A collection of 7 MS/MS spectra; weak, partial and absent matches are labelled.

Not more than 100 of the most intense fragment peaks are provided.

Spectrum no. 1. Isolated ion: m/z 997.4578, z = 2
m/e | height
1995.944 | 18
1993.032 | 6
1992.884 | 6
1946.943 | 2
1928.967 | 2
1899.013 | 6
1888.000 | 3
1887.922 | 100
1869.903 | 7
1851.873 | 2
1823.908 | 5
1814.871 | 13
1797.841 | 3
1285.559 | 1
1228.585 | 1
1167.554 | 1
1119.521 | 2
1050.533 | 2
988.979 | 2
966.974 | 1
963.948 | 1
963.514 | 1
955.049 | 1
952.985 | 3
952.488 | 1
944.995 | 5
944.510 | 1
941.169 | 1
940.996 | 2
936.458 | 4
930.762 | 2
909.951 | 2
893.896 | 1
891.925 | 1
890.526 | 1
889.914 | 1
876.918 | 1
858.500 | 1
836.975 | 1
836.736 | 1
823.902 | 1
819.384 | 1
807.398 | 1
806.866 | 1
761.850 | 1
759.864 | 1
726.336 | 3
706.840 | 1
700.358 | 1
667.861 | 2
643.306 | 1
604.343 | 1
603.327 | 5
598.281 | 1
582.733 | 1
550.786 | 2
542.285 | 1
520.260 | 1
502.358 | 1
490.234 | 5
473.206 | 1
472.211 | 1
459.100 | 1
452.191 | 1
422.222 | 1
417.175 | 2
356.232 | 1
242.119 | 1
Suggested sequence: none found
Observed mass: 1992.901 Da

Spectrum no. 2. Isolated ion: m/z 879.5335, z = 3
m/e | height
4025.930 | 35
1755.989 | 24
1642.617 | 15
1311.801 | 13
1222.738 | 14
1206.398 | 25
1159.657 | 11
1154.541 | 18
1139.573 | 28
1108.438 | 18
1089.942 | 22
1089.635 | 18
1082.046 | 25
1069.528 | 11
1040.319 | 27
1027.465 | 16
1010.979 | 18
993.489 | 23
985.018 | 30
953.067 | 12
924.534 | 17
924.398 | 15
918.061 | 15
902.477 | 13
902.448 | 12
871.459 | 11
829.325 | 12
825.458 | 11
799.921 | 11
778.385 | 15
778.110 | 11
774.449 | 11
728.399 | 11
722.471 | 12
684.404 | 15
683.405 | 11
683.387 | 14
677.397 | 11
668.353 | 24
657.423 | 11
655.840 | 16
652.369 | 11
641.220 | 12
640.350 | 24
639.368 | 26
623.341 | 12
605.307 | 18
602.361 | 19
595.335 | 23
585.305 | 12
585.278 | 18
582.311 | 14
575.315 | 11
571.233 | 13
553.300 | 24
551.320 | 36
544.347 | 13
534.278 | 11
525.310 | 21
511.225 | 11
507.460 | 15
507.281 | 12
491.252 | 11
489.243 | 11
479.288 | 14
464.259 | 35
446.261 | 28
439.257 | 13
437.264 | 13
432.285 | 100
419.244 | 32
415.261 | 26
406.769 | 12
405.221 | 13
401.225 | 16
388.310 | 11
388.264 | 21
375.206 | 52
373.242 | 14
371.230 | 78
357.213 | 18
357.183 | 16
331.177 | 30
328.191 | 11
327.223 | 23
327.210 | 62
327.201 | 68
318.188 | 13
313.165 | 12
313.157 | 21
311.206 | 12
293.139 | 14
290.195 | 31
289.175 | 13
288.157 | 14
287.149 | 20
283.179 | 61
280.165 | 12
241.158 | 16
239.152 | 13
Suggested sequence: none found
Observed mass: 2635.579 Da

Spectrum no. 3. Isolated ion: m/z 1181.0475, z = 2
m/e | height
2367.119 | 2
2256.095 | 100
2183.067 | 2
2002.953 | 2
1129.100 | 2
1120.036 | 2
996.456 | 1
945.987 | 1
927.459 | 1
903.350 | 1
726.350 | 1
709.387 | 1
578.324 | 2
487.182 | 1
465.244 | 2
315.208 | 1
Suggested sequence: unassigned
Observed mass: 2360.080 Da

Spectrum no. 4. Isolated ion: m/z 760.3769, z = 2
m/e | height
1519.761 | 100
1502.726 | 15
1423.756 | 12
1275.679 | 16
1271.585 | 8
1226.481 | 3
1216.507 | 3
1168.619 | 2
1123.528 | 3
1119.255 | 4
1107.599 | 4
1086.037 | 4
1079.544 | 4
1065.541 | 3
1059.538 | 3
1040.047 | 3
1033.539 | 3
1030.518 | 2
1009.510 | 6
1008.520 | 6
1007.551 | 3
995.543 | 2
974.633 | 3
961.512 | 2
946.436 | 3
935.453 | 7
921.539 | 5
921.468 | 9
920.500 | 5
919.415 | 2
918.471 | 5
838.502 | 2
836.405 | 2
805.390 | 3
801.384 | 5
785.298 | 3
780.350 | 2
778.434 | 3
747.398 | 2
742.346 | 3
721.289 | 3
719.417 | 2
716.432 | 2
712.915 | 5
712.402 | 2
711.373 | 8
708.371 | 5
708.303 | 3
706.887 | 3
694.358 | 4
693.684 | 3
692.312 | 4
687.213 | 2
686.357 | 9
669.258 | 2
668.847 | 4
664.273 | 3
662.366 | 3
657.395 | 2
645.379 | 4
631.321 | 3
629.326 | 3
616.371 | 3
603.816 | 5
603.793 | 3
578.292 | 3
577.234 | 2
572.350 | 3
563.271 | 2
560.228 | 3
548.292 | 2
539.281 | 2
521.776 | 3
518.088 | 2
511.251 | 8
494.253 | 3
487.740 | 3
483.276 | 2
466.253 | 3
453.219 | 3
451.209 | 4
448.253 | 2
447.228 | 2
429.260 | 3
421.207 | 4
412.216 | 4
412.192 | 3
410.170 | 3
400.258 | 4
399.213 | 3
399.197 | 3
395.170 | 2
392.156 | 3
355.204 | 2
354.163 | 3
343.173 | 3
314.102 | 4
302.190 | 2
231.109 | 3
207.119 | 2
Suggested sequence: KSFQDLDTFYQK, probability 35%
Observed mass: 1518.739 Da
Matched peaks: 421.207 [y(3)-NH3], 686.357 [y(5)], 801.384 [y(6)], 935.453 [b(8)]

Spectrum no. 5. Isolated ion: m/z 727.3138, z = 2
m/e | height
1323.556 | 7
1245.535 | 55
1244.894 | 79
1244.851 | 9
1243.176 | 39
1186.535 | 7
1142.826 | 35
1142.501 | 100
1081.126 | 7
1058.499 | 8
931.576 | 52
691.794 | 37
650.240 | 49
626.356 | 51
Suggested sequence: C[Carbamidomethyl]C[Carbamidomethyl]ESLTEENRR, probability 35%
Observed mass: 1452.613 Da
Matched peaks: 650.240 [b(5)]

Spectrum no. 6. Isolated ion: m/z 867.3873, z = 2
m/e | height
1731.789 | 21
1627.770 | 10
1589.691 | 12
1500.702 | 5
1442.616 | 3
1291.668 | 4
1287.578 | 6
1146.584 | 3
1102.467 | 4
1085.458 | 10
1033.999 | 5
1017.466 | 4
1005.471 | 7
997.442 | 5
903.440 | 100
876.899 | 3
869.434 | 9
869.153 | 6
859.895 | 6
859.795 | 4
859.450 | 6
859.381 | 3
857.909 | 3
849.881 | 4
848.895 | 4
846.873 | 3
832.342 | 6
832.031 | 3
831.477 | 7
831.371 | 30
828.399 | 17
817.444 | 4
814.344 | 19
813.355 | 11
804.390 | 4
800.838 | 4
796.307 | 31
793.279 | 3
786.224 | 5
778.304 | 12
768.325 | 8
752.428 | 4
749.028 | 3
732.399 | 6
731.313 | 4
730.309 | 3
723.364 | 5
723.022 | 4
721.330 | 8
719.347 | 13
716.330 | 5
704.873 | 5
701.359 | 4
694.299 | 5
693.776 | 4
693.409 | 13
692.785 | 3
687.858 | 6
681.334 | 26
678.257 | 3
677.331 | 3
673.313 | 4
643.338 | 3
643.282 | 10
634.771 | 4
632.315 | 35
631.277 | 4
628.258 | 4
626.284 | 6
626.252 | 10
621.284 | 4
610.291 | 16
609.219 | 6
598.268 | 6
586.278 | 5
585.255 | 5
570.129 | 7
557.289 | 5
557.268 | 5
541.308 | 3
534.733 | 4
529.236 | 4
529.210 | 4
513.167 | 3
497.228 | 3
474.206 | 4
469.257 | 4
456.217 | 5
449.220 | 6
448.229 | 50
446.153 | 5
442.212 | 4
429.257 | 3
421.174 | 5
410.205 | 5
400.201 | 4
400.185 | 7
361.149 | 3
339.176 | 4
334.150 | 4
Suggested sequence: none found
Observed mass: 1732.760 Da

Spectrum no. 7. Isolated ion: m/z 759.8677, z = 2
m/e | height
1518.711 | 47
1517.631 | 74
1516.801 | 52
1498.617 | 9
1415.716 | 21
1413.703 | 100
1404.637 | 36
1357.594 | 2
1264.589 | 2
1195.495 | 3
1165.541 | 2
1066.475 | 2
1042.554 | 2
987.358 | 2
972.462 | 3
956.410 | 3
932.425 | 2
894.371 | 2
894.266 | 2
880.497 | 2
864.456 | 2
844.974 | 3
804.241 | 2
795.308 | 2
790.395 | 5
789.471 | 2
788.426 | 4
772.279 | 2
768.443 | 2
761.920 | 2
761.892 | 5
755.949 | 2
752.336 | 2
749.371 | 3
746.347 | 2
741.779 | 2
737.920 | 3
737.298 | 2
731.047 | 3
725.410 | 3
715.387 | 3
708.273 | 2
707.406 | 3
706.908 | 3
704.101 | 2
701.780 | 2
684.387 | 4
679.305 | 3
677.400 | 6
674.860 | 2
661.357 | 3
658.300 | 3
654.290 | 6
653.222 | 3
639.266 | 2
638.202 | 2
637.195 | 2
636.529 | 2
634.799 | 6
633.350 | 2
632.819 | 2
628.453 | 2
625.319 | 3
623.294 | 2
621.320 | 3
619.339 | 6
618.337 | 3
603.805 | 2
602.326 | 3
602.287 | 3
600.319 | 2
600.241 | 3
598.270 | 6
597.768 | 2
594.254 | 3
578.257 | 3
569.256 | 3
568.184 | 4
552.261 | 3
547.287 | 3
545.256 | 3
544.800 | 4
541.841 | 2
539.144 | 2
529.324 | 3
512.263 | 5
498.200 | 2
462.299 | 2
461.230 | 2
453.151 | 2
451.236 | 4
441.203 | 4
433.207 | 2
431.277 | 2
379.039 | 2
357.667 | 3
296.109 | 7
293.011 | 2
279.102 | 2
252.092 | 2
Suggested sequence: none found
Observed mass: 1517.721 Da

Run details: Organism of origin: Arabidopsis thaliana. Sample details: material: seedlings; time: 10 days; extract: anti-GFP immunoprecipitation. Cleaved with trypsin. How were the spectra acquired? On timsTOF Pro, using CID.